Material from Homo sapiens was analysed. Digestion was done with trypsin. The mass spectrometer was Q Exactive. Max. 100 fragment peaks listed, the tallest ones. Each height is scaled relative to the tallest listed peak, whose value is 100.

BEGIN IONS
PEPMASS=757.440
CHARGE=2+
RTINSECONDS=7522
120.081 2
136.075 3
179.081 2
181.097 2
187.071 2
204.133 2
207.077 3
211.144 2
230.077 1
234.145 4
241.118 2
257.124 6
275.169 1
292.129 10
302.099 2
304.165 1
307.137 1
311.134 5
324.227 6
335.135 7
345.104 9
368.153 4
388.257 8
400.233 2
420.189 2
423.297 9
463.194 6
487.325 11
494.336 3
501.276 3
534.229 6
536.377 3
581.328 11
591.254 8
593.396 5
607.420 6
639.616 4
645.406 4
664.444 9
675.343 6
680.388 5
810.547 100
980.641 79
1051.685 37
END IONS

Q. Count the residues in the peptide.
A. 14 residues.

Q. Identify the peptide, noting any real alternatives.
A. (+43.01)-YQQAGLPLIVLAGK (confidence 90%)

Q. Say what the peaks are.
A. 810.547 y8; 980.641 y10; 1051.685 y11; 487.325 y5; 423.297 internal PLIV; 591.254 b5; 388.257 y4; 335.135 b2; 534.229 b4; 324.227 internal LPL; 607.420 internal PLIVLA; 463.194 b3; 257.124 internal QQ; 136.075 Imm-Y; 207.077 b1; 536.377 internal PLIVL; 179.081 a1; 204.133 y2; 211.144 internal LP; 275.169 y3; 307.137 a2

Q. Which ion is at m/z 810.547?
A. m/z: 810.547 | Ion: y8 | Description: the last 8 residues (PLIVLAGK), charge 1+

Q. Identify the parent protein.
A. Cytoplasmic aconitate hydratase (ACO1, P21399), residues 759 to 772.